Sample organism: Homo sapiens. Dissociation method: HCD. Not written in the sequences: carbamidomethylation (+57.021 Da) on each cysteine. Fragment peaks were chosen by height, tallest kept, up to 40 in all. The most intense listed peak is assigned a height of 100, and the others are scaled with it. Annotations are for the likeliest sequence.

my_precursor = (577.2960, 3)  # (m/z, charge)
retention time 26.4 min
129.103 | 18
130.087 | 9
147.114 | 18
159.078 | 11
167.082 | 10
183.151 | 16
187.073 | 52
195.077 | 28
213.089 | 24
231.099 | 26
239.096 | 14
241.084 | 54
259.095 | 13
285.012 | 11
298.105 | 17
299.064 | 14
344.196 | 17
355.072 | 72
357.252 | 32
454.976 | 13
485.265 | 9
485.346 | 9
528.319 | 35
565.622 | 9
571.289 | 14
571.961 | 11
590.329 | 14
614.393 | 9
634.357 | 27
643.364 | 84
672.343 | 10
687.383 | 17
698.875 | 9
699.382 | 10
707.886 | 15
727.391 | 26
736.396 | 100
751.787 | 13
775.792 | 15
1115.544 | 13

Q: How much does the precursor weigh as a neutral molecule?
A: That works out to 1728.866 Da: (m/z − 1.00728) × 3.

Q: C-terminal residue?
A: Lysine, i.e. K.

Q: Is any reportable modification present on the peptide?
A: Negative.

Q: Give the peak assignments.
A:
m/z 147.114: y1 +K
m/z 357.252: y3 +PI
m/z 485.346: y4 +K
m/z 614.393: y5 +E
m/z 528.319: y9 2+
m/z 643.364: y11 2+ +ET
m/z 707.886: y12 2+ +E
m/z 736.396: y13 2+ +G
m/z 259.095: b2 +EE
m/z 129.103: y1-H2O
m/z 130.087: y1-NH3
m/z 634.357: y11-H2O 2+
m/z 698.875: y12-H2O 2+
m/z 727.391: y13-H2O 2+
m/z 241.084: b2-H2O
m/z 298.105: b3-H2O
m/z 231.099: a2
m/z 571.289: precursor-H2O 3+
m/z 159.078: int. TG
m/z 187.073: int. EG
m/z 699.382: y12-H2O 2+ isotope

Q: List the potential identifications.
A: EEGEETGLRDEKPIK
Confidence: confident

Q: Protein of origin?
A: Leucine-rich repeat flightless-interacting protein 1 (LRRFIP1, Q32MZ4), residues 501 to 515.